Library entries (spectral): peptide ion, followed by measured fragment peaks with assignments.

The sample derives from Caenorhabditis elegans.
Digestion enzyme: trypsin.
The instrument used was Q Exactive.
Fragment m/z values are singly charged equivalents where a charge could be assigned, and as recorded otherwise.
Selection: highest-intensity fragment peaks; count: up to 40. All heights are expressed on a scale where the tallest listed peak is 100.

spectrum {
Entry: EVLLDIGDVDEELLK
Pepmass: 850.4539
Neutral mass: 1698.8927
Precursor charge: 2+
147.113 / 6 y1 | 152.056 / 24 | 183.112 / 4 | 199.180 / 5 | 201.123 / 43 a2
211.107 / 9 b2-H2O | 229.119 / 72 b2 | 258.108 / 5 | 274.122 / 9 | 276.156 / 3
324.191 / 29 b3-H2O | 342.203 / 72 b3 | 437.185 / 6 | 502.321 / 4 y4 | 552.300 / 14 b5-H2O
570.314 / 6 b5 | 572.302 / 3 | 573.287 / 3 | 631.369 / 5 y5 | 649.246 / 4
650.331 / 6 | 720.377 / 5 | 737.365 / 16 | 743.328 / 5 | 746.398 / 6 y6
808.397 / 17 | 845.457 / 8 y7 | 879.435 / 7 | 960.477 / 8 | 980.490 / 8
1017.510 / 100 y9 | 1130.607 / 28 | 1243.425 / 3 | 1245.621 / 86 y11 | 1358.705 / 42 y12
1460.291 / 4 | 1471.791 / 4 y13 | 1472.765 / 5 | 1766.972 / 5 | 2129.912 / 3
}
Certainty: confident

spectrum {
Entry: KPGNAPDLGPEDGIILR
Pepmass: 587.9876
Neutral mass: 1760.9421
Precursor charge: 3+
147.112 / 11 | 148.076 / 8 | 151.072 / 64 | 152.057 / 100 | 155.081 / 11
157.097 / 8 | 175.119 / 15 y1 | 187.144 / 24 | 193.097 / 7 | 201.121 / 5
213.086 / 6 | 215.139 / 7 | 221.092 / 23 | 221.495 / 5 | 227.102 / 12
232.139 / 5 | 300.137 / 57 | 356.764 / 6 | 401.286 / 9 y3 | 440.531 / 8
447.750 / 7 y8-H2O²⁺ | 456.761 / 42 y8²⁺ | 468.255 / 6 b5 | 568.603 / 8 | 571.274 / 5
571.391 / 39 y5 | 630.290 / 10 | 634.640 / 8 | 648.644 / 7 | 680.338 / 46 b7
686.420 / 49 y6 | 687.314 / 18 | 791.408 / 25 | 815.458 / 24 y7 | 850.444 / 35 b9
912.519 / 25 y8 | 913.504 / 9 | 954.468 / 12 | 993.815 / 6 | 1011.488 / 23
}
Certainty: confident